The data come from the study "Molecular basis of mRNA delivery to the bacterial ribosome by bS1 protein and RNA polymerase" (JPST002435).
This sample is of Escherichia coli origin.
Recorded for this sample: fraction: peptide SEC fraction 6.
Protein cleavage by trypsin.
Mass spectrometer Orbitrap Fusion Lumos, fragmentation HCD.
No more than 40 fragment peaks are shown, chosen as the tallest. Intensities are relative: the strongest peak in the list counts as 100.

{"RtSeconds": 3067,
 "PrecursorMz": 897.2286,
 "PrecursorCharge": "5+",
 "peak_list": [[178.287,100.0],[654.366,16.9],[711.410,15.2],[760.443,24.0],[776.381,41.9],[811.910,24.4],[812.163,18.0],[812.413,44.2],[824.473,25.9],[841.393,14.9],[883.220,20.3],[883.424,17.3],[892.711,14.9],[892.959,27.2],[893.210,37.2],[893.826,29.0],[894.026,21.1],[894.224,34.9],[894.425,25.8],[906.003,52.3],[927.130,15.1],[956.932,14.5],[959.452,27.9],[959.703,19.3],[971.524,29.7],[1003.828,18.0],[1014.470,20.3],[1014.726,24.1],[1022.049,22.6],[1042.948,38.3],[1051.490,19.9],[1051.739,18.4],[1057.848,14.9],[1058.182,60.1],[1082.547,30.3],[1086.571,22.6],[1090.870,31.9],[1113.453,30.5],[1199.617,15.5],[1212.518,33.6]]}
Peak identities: 654.366 is y12^2 | 760.443 is y14^2 | 824.473 is y15^2 | 893.826 is p-NH3^5 | 894.026 is p-NH3^5 iso1 | 894.224 is p-NH3^5 iso2 | 894.425 is p-NH3^5 iso3 | 906.003 is y16^2 | 971.524 is y17^2 | 1022.049 is y18^2 | 1042.948 is b18^2 | 1057.848 is y27^3 | 1086.571 is y19^2 | 1090.870 is y28^3 | 1113.453 is b10 | 1199.617 is y21^2 | 1212.518 is b11
Matches:
1) APLFGYC[Carbamidomethyl]C[Carbamidomethyl]SGVVYTEHENPEETMYQVLHHQFVASALAVK, 0.90
Chemical formula: C201H297N51O60S3
Monoisotopic mass: 4481.0919 Da
Precursor mass error: +3.3 ppm
Matched intensity: 42%
Cleavages seen: 11 of 38
Protein: 6-phospho-beta-glucosidase BglA (bglA, Q46829)
Location: 189-227
Precursor neutral mass: 4481.107 Da